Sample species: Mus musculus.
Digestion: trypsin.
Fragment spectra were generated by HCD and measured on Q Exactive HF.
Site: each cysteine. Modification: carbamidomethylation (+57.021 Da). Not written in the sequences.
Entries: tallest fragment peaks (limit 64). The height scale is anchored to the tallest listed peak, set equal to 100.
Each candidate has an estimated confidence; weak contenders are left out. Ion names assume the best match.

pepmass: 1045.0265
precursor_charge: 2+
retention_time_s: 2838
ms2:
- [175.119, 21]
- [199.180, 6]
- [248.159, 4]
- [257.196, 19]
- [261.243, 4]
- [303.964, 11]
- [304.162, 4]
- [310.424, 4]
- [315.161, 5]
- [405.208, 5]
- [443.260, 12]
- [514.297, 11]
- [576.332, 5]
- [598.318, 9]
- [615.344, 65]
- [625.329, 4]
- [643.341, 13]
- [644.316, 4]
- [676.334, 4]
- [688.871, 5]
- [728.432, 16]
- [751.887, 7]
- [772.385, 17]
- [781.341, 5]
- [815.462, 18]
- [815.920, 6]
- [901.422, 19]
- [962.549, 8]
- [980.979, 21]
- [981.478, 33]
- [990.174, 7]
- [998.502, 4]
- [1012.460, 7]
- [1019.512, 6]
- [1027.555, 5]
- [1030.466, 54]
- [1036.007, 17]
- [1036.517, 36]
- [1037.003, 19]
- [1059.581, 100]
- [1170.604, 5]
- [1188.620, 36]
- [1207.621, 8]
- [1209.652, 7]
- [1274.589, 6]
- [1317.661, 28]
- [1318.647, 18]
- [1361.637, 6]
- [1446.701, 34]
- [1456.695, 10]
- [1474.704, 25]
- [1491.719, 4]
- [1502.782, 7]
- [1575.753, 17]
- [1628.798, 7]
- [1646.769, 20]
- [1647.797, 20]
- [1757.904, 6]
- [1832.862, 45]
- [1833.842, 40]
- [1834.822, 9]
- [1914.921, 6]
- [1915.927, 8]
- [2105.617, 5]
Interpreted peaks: 175.119: y1; 257.196: b2; 304.162: y2; 405.208: y3; 443.260: b4; 514.297: b5; 598.318: y5-17; 615.344: y5; 625.329: b6-18; 643.341: b6; 728.432: y6; 772.385: b7; 815.462: y7; 901.422: b8; 980.979: y17(2+); 981.478: y17(2+) 13C; 1012.460: b9-18; 1030.466: b9; 1036.007: p-18(2+); 1036.517: p-17(2+); 1059.581: y9; 1170.604: y10-18; 1188.620: y10; 1274.589: b11; 1317.661: y11; 1361.637: b12; 1446.701: y12; 1456.695: b13-18; 1474.704: b13; 1575.753: y13; 1628.798: y14-18; 1646.769: y14; 1832.862: y16; 1914.921: b17; 1915.927: b17 13C
Sequence: KKGEAEEEEPFSLPLTER, probability 99%
Theoretical neutral mass: 2088.0375 Da
Matched intensity: 76%
Cleavages seen: 14 of 17
Protein match: Titin (Ttn, A2ASS6)